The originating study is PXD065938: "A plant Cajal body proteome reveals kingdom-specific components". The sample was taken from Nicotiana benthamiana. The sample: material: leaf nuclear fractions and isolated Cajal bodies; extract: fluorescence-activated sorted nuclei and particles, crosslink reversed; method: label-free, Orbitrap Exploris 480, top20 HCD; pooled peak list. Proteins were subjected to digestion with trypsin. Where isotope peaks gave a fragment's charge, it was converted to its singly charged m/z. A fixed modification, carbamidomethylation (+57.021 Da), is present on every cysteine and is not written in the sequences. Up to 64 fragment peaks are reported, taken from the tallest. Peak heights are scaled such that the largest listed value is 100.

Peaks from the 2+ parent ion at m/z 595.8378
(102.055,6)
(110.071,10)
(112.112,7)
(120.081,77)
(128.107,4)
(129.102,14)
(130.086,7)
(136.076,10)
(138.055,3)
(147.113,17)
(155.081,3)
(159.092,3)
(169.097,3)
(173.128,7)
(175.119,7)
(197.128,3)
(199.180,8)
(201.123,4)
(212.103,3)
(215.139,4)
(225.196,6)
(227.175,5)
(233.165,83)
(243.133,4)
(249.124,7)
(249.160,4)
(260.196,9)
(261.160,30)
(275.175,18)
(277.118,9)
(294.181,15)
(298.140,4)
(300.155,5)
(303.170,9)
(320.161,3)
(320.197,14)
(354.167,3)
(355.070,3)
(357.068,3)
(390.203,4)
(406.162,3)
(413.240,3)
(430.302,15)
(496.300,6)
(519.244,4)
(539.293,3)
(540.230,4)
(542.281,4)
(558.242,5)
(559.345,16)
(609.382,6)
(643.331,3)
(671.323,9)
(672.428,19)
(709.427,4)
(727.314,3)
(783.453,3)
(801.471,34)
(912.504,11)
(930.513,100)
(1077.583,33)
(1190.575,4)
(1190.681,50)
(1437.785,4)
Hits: {"LFEEIEGLIK": 0.99}
Modified residues: none
Calculated mass: 1189.6594 Da
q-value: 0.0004
Observed mass: 1189.661 Da
Order taken from the database: G7-L8
Fragment matches: {"147.113": "y(1)", "260.196": "y(2)", "430.302": "y(4)", "559.345": "y(5)", "672.428": "y(6)", "801.471": "y(7)", "930.513": "y(8)", "1077.583": "y(9)", "539.293": "y(9)++", "261.160": "b(2)", "390.203": "b(3)", "519.244": "b(4)", "129.102": "y(1)-H2O", "130.086": "y(1)-NH3", "912.504": "y(8)-H2O", "233.165": "a(2)", "199.180": "int. LI-CO", "215.139": "int. EI-CO", "227.175": "int. LI", "243.133": "int. EI", "249.124": "int. FE-CO", "277.118": "int. FE", "300.155": "int. IEG", "406.162": "int. FEE", "413.240": "int. IEGL", "102.055": "imm E", "120.081": "imm F"}